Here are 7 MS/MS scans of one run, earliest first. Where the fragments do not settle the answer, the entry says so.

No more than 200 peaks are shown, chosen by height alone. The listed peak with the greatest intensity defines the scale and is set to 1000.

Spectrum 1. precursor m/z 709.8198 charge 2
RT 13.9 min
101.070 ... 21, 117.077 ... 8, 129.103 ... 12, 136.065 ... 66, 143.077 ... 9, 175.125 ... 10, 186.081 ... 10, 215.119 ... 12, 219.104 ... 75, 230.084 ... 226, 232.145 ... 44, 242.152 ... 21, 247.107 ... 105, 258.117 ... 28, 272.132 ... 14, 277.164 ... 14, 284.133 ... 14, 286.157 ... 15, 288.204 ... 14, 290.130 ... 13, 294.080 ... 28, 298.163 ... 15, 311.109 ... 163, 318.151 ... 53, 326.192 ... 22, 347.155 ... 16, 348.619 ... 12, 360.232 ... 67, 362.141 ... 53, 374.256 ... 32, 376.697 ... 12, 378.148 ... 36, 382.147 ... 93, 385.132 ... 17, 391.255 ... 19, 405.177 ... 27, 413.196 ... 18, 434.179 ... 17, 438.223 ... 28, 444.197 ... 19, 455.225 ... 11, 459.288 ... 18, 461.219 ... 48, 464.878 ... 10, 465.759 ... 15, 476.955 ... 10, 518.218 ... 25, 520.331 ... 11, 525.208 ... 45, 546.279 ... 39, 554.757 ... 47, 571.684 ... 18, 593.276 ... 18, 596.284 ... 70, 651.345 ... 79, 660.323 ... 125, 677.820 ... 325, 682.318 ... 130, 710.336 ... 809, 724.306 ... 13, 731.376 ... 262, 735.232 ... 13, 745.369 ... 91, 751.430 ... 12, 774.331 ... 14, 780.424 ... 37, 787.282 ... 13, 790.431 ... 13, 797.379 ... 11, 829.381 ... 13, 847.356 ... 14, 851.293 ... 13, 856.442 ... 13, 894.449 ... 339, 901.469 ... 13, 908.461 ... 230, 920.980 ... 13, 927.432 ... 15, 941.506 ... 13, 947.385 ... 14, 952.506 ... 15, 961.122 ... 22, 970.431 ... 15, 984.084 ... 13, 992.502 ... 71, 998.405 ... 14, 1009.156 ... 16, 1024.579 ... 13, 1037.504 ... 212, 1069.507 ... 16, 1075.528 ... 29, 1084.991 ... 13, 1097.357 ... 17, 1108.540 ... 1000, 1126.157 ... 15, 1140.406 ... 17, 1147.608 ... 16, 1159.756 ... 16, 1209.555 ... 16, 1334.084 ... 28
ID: YM(ox)AE(me)YAQGDGRK, 0.90
Share of listed intensity explained: 49% | Cleavages seen: 6 of 11 | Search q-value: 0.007
Fragment matches:
1108.540,y10
894.449,y8
677.820,p-CH4SO++
731.376,y7
1037.504,y9
311.109,b2
660.323,y6
247.107,b2-CH4SO
382.147,b3
360.232,y3
362.141,int. M(ox)AE(me)
318.151,b3-CH4SO
554.757,y10++
525.208,b4
546.279,y10-NH3++
101.070,Q immonium
129.103,y1-H2O

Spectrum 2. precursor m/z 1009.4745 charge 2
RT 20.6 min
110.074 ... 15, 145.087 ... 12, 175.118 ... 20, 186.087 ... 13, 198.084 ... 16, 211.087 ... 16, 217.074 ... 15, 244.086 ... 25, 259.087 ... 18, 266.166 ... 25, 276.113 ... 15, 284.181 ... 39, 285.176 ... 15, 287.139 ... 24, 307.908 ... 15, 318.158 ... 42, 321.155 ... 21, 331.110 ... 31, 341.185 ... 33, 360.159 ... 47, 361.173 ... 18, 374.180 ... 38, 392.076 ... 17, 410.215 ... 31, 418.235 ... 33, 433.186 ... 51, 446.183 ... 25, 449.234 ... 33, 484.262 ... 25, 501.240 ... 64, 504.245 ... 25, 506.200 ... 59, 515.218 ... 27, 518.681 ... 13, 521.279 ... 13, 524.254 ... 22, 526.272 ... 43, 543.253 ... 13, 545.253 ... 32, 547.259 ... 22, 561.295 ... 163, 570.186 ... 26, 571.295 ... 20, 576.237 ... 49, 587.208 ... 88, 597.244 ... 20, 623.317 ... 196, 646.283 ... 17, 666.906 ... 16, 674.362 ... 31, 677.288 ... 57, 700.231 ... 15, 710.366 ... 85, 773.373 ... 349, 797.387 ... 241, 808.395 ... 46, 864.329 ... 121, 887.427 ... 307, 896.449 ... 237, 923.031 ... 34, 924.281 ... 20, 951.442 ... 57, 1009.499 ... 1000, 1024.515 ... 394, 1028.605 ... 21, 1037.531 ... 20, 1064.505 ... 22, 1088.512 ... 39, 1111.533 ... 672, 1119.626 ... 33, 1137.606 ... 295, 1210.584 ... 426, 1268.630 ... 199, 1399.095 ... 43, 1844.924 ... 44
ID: TSGNYATLVSHNPDE(me)GVSR, 0.90
Share of listed intensity explained: 60% | Cleavages seen: 9 of 18 | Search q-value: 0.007
Fragment matches:
1009.499,p++
1111.533,y10
1210.584,y11
1024.515,y9
773.373,y7
887.427,y8
623.317,b12++
561.295,y5
506.200,b5-NH3
677.288,b7-H2O
576.237,b6-H2O
360.159,b4
808.395,b8
418.235,y4
504.245,y9-NH3++
547.259,y10-H2O++
175.118,y1
110.074,H immonium

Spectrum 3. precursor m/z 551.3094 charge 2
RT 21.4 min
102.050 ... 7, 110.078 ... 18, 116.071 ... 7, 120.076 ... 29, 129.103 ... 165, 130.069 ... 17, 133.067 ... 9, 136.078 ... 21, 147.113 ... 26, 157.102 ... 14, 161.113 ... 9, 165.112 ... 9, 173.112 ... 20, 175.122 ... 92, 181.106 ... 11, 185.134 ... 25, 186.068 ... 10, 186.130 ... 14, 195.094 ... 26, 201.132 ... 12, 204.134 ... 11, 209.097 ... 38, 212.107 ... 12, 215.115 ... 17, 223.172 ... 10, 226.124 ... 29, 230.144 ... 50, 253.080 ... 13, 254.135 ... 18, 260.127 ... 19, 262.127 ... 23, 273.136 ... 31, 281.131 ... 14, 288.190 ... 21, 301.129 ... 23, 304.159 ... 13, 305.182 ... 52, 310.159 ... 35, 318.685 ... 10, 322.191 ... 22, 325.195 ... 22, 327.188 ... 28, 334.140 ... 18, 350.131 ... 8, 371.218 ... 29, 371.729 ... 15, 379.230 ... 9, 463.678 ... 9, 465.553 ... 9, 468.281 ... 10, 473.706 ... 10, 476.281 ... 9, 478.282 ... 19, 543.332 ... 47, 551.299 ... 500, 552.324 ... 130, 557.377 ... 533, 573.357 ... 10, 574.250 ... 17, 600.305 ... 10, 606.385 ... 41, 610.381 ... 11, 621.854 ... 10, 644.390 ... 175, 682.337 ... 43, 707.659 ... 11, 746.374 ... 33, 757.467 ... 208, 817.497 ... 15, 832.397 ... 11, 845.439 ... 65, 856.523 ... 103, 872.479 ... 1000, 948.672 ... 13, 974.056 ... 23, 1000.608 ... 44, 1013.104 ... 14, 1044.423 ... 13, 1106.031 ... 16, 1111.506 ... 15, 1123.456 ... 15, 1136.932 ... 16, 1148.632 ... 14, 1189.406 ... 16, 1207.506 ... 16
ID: TKDIVNE(me)LR, 0.85
Share of listed intensity explained: 37% | Cleavages seen: 5 of 8 | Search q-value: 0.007
Fragment matches:
872.479,y7
757.467,y6
644.390,y5
175.122,y1
230.144,b2
1000.608,y8
327.188,b6-H2O++
379.230,y6++

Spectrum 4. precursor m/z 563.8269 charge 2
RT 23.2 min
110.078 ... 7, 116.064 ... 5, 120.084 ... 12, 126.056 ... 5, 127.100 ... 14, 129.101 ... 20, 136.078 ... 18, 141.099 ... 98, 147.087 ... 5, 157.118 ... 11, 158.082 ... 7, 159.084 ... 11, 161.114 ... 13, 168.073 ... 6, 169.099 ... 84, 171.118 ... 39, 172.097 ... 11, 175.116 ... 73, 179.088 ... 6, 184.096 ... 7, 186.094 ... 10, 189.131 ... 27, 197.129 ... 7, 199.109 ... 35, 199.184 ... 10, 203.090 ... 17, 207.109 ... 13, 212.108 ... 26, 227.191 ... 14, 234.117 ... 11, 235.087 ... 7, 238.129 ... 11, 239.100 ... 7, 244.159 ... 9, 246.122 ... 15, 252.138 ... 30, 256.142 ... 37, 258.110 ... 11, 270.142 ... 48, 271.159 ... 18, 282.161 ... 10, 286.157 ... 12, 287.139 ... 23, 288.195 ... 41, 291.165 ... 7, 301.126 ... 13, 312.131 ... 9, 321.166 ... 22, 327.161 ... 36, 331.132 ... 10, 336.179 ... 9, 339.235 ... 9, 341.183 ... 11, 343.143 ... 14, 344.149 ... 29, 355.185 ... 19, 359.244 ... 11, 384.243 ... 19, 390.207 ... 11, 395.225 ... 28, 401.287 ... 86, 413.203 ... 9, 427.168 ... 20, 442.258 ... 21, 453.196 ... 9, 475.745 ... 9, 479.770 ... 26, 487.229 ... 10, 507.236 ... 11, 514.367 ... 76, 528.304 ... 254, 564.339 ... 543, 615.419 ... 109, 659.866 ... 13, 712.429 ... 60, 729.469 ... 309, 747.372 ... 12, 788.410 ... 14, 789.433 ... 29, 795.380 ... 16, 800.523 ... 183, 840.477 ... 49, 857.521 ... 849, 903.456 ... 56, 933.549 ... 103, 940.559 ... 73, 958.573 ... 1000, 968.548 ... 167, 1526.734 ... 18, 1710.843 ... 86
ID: none found

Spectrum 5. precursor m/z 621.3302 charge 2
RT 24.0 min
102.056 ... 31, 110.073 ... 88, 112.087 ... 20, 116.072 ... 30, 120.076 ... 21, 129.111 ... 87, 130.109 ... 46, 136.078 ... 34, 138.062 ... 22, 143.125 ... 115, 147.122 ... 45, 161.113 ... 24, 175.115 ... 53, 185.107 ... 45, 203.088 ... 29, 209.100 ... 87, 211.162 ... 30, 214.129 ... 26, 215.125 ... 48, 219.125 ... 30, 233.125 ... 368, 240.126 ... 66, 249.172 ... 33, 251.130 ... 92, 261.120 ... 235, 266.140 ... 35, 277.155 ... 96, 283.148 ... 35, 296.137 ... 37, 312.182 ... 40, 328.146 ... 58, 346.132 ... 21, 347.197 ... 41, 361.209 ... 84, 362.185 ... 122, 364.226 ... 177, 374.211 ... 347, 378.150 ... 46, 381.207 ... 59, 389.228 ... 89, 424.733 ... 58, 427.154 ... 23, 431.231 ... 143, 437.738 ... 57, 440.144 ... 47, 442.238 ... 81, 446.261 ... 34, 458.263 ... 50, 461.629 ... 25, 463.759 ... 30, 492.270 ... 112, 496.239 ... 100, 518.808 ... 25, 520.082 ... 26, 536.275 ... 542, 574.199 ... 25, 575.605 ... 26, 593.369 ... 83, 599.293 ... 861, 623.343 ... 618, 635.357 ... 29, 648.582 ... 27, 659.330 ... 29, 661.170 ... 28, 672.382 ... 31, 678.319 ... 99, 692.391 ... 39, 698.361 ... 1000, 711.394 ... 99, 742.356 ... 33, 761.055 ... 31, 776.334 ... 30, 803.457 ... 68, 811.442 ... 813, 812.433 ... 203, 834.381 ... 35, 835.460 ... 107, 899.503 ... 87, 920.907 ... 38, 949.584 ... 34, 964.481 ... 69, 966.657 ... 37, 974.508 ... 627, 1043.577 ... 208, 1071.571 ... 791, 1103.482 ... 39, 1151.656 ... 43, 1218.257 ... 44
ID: unidentified

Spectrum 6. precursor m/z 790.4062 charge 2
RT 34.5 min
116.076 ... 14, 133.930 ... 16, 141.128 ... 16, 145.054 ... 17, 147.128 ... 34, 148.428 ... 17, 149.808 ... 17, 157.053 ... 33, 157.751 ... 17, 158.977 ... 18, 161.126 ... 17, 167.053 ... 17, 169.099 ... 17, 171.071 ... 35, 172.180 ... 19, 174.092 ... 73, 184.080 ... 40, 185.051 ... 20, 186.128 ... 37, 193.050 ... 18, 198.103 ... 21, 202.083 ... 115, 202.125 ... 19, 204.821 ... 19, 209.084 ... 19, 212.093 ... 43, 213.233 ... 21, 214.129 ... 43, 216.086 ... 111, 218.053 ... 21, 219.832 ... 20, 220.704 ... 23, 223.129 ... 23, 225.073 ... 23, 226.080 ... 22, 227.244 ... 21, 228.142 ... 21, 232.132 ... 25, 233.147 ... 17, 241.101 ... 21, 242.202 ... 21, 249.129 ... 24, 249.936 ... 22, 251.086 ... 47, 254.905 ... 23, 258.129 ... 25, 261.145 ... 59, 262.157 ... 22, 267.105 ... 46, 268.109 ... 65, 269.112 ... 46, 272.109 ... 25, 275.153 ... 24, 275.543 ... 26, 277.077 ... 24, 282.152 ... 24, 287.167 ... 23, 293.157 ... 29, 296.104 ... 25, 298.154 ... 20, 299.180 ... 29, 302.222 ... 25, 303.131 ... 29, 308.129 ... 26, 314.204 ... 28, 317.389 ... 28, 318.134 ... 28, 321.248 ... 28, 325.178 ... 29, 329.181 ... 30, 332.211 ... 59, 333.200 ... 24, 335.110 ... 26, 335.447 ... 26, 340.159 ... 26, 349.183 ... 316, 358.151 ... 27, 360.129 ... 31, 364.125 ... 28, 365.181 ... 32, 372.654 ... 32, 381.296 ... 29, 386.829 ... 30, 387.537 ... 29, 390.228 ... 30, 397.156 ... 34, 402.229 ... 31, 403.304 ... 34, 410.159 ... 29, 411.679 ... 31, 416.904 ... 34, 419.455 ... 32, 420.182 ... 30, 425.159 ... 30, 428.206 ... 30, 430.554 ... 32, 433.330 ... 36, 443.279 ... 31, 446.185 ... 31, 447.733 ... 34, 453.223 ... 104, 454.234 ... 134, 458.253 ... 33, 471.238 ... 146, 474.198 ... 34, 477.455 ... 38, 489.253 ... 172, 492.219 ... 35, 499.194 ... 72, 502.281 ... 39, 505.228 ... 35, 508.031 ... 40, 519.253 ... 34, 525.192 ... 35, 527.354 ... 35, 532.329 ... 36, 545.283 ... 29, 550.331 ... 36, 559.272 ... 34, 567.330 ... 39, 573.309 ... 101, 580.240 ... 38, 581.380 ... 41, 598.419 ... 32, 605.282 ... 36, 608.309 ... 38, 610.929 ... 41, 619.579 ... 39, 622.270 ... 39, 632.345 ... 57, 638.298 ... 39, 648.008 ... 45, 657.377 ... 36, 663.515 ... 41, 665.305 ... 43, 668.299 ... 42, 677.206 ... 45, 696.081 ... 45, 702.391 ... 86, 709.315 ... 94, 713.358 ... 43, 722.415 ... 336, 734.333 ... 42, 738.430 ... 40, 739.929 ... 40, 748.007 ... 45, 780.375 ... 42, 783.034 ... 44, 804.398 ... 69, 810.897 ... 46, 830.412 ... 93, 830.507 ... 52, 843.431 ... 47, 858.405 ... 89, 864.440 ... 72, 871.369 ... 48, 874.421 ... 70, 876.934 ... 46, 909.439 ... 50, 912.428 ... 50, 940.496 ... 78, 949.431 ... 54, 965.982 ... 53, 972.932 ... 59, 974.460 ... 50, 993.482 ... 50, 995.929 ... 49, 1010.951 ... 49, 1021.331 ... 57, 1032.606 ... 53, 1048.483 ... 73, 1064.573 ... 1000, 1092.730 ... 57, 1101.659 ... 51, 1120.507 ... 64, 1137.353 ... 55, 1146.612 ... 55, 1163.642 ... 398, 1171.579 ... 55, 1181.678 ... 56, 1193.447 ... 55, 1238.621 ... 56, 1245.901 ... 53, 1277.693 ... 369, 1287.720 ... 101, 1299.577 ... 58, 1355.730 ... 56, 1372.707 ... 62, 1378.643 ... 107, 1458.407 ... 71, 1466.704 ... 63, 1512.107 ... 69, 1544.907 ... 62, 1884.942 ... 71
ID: NSTNVE(me)QAFLLMAK, 0.40
Fragment matches:
1064.573,y9
1163.642,y10
1277.693,y11
722.415,y6
349.183,y3
202.083,b2
573.309,y10-H2O++
858.405,b8
174.092,a2
499.194,b5-NH3
1146.612,y10-NH3
303.131,b3
185.051,b2-NH3

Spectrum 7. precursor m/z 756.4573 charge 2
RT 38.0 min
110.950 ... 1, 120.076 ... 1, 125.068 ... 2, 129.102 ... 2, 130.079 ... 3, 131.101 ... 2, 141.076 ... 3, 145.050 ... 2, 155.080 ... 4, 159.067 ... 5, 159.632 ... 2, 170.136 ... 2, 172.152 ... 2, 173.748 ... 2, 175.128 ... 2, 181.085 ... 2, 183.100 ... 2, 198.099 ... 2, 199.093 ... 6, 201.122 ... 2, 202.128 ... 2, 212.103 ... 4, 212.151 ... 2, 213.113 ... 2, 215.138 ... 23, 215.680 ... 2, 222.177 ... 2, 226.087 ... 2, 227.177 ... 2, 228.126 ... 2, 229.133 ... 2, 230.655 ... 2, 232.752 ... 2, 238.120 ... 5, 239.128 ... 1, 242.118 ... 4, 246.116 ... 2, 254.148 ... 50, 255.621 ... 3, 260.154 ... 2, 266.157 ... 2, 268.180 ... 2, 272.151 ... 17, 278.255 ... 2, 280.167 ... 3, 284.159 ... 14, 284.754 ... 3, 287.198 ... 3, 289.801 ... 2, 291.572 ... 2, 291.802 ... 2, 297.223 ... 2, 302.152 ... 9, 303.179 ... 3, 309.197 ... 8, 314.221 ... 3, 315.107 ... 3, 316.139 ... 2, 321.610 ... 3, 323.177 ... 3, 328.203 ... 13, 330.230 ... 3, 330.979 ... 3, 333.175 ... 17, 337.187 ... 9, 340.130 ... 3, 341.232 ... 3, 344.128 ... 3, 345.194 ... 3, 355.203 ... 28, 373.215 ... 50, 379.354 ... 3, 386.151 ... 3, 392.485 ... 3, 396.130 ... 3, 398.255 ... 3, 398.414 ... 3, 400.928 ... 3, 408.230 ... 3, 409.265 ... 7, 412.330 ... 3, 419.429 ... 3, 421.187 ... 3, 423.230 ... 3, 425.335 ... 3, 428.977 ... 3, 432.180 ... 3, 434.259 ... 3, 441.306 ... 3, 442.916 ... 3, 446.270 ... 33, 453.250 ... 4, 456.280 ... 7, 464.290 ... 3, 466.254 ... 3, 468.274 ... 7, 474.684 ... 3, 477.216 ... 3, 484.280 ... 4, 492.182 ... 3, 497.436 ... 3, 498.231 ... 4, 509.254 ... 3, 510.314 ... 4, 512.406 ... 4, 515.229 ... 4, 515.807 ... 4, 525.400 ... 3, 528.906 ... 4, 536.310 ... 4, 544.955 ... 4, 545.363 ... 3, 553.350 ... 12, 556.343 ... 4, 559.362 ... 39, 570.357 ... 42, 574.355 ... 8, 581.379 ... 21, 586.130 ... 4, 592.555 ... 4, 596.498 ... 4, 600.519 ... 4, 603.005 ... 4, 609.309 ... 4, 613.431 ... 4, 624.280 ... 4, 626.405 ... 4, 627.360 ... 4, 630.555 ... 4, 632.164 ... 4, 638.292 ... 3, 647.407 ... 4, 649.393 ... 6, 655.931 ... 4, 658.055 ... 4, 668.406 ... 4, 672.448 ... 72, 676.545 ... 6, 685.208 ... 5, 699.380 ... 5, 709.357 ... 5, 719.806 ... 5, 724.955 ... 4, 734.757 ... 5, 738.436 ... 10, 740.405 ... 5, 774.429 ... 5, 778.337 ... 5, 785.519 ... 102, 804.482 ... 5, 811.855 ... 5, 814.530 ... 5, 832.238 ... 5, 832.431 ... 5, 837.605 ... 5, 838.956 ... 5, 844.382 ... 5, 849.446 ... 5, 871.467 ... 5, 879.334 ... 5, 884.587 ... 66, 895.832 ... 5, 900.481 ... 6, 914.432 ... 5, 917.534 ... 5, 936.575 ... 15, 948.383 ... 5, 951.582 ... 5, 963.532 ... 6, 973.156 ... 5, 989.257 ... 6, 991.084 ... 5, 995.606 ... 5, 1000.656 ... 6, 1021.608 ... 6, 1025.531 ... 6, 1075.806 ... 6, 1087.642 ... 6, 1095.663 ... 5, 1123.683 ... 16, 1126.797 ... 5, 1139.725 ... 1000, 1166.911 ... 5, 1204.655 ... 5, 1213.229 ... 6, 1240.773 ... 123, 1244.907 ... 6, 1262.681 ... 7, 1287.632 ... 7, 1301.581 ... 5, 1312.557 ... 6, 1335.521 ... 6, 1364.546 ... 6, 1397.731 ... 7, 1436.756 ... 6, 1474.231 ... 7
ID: unknown

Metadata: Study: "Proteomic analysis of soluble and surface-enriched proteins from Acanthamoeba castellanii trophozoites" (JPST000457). The study profiles proteins of Acanthamoeba castellanii trophozoites to find candidates for immunodiagnosis and host infection. Soluble and surface-enriched protein fractions were separated by SDS-PAGE, and excised gel bands were analysed by LC-MS/MS. The sample: organism: Acanthamoeba castellanii; material: trophozoite cells; method: SDS-PAGE gel bands, nanoESI LC-MS/MS. Peptides were generated by digestion with trypsin.